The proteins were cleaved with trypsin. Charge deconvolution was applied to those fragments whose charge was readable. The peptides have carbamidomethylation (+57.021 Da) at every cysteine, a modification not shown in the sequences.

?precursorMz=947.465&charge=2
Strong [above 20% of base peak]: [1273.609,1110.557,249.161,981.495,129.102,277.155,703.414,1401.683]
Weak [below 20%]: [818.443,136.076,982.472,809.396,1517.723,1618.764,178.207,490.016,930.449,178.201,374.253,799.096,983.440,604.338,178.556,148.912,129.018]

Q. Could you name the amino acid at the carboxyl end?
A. Lysine [K].

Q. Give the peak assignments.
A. 374.253 = y_3 +ARK; 604.338 = y_5 +TE; 703.414 = y_6 +V; 818.443 = y_7 +D; 981.495 = y_8 +Y; 1110.557 = y_9 +E; 1273.609 = y_10 +Y; 1401.683 = y_11 +K; 809.396 = y_13^2 +TD; 277.155 = b_2 +YL; 129.102 = y_1-H2O; 249.161 = a_2; 136.076 = imm(Y)

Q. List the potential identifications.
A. YLTDKYEYDVTEARK
Posterior probability: 99%

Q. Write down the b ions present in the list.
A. b2.